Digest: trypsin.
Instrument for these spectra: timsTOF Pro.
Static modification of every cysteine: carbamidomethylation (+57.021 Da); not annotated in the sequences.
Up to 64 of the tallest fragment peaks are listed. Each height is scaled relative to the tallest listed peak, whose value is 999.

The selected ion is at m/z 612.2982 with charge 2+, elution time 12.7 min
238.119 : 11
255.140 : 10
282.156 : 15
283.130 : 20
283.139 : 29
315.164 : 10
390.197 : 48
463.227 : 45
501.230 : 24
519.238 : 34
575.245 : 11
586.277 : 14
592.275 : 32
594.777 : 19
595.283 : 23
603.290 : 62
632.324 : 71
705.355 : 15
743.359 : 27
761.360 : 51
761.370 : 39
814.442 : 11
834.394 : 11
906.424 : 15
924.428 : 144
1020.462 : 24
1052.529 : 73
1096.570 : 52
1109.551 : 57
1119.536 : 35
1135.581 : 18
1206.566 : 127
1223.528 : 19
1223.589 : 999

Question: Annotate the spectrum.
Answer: 282.156 b3-18 | 283.139 b3-17 | 315.164 y3-18 | 390.197 y4 | 463.227 b4 | 501.230 y5-18 | 519.238 y5 | 575.245 b5-17 | 592.275 b5 | 603.290 p-18^2 | 632.324 y6 | 705.355 b6 | 743.359 y7-18 | 761.370 y7 | 834.394 b7 | 906.424 y8-18 | 924.428 y8 | 1020.462 b9 | 1052.529 y9 | 1109.551 y10 | 1223.589 p

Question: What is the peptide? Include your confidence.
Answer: NGKYELEGEGK [confident, 99%]

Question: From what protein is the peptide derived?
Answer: Enolase (eno, B8GW68), residues 251 to 261.

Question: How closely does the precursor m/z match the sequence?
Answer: Against the calculated m/z of 612.2988, the error is -0.9 ppm.

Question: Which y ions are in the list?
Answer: y4, y5, y6, y7, y8, y9 and y10.

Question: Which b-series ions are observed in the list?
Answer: b4, b5, b6, b7 and b9.